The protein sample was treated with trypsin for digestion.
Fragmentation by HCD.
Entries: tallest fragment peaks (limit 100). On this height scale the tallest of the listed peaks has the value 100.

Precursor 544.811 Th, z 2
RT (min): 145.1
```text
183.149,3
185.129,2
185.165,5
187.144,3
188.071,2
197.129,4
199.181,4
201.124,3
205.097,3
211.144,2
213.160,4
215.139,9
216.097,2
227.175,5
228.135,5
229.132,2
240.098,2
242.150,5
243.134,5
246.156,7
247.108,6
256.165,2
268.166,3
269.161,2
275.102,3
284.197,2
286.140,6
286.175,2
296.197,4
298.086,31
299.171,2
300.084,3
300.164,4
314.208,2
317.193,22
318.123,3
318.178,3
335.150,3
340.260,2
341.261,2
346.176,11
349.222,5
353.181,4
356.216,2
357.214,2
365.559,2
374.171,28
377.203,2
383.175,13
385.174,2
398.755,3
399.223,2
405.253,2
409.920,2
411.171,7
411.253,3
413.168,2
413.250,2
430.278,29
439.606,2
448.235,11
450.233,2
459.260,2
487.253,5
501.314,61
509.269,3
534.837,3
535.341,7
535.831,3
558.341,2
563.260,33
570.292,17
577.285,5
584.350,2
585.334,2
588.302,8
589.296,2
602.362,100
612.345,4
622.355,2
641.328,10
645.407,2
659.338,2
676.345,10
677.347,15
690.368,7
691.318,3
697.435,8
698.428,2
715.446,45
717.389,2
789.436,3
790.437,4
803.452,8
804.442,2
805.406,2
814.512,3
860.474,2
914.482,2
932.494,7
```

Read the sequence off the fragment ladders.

The precursor at m/z 544.811 with charge 2+ has a neutral mass of 1087.607 Da.

Reading the y ions from the C-terminus, with water plus a proton (19.018) as the start:
y2 246.156: +227.138 = a gap that could be A + R, or L/I + N, or Q + V
y3 317.193: +71.037 = A
y4 430.278: +113.085 = L/I
y5 501.314: +71.036 = A
y6 602.362: +101.048 = T
y7 715.446: +113.084 = L/I
y8 814.512: +99.066 = V
The gap from the last y ion to the whole peptide (MH+) is 274.10, which corresponds to possibly H + H

b series read N-terminus first; origin at a proton (1.007):
b? 275.102: +274.095 = a gap, left open
b? 374.171: +99.069 = V
b? 487.253: +113.082 = L/I
b? 588.302: +101.049 = T
b? 659.338: +71.036 = A

The steps fix (274.095 Da)VLTALA(227.138 Da), where a mass stands for residues that they leave open. L = Leu or Ile.

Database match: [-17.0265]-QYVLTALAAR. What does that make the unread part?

274.095 = [-17.0265]-QY (calculated 274.095)
227.138 = AR (calculated 227.138)
Whole peptide: calculated 1087.603 Da, measured 1087.607.

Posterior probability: 0.99
Peaks accounted for: 185.129 (internal-AL), 185.165 (internal-VL-CO), 187.144 (internal-LT-CO), 197.129 (internal-LT-H2O), 213.160 (internal-VL), 215.139 (internal-LT), 229.132 (y2-NH3), 246.156 (y2), 247.108 (a2), 256.165 (internal-ALA), 268.166 (internal-LTA-H2O), 275.102 (b2), 286.175 (internal-LTA), 296.197 (internal-VLT-H2O), 300.164 (y3-NH3), 314.208 (internal-VLT), 317.193 (y3), 346.176 (a3), 349.222 (y7-H2O++), 357.214 (internal-TALA), 374.171 (b3), 398.755 (y8-H2O++), 413.250 (y4-NH3), 430.278 (y4), 459.260 (a4), 487.253 (b4), 501.314 (y5), 570.292 (b5-H2O), 584.350 (y6-H2O), 585.334 (y6-NH3), 588.302 (b5), 602.362 (y6), 641.328 (b6-H2O), 659.338 (b6), 697.435 (y7-H2O), 715.446 (y7), 814.512 (y8)